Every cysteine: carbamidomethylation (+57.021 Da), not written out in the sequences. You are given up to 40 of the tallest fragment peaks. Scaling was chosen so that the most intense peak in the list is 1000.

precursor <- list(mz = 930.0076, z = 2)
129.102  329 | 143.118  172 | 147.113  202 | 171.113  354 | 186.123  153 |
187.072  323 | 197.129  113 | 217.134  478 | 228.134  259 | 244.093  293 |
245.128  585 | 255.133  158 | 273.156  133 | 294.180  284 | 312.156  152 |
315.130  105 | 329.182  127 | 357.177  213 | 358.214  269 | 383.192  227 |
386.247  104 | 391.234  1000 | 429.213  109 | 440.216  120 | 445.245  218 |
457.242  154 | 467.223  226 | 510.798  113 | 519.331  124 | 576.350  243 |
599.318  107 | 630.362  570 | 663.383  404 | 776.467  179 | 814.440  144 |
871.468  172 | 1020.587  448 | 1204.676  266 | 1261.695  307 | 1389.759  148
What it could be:
#1 IGLGEGAGPSPFLSGKPFK 0.99
Calculated monoisotopic mass: 1857.9989 Da
Intensity explained: 82%
Bonds covered: 12 of 18
Precursor neutral mass: 1858.001 Da
Stretches of unproven order: I1-G2, L3-E5, G6-A7, P9-S10, P11-F12
Peak assignments:
y1-H2O: 129.102
a2: 143.118
y1: 147.113
b2: 171.113
int(GK): 186.123
int(GE): 187.072
int(PF-CO): 217.134
int(GLG): 228.134
int(GEG): 244.093
int(PF): 245.128
int(SGK): 273.156
y2: 294.180
int(GEGA): 315.130
int(GLGE): 357.177
int(PFL): 358.214
y3: 391.234
int(PSPF): 429.213
int(SPFL): 445.245
y9^2: 510.798
y4: 519.331
y5: 576.350
int(PFLSGK): 630.362
y6: 663.383
y7: 776.467
y9: 1020.587
y11: 1204.676
y12: 1261.695
y14: 1389.759

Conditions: The sample: run type: standard. The technique used to fragment the peptides was HCD. Sample: chemically synthesised peptides.